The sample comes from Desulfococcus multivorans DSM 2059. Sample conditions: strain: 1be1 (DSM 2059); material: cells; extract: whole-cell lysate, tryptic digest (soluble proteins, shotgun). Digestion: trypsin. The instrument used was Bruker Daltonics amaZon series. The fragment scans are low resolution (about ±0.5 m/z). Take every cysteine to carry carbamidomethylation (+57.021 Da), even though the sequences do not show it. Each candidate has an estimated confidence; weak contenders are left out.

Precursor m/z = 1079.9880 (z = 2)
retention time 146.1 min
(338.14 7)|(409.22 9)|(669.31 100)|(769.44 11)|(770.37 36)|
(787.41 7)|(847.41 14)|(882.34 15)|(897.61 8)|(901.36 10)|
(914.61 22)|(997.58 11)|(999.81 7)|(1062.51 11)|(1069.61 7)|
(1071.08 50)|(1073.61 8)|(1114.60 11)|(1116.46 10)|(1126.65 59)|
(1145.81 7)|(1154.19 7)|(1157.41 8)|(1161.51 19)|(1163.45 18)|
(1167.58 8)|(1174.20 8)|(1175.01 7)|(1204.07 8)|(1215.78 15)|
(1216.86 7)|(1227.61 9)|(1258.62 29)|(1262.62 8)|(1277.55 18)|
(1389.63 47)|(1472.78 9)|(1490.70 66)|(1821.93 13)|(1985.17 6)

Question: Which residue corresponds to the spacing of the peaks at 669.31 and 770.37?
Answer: The gap equals 101.06 and corresponds to threonine (T), which has a residue mass of 101.05.

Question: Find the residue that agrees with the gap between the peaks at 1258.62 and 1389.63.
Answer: Taking the difference yields 131.01, in agreement with methionine (M), residue mass 131.04.

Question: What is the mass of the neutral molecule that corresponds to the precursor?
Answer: Neutral mass = 2 × (m/z − 1.00728) = 2157.961 Da.

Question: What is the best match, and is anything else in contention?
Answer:
#1 AIEAGVDIIDTCMTPYAYR, 99%

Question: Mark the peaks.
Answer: 338.14 y2; 409.22 y3; 669.31 y5; 769.44 b8; 770.37 y6; 901.36 y7; 914.61 y16-H2O++; 997.58 b10; 1071.08 precursor-H2O++; 1258.62 b12; 1277.55 y10; 1389.63 b13; 1472.78 b14-H2O; 1490.70 b14; 1821.93 b17

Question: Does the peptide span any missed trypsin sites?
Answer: The peptide contains none.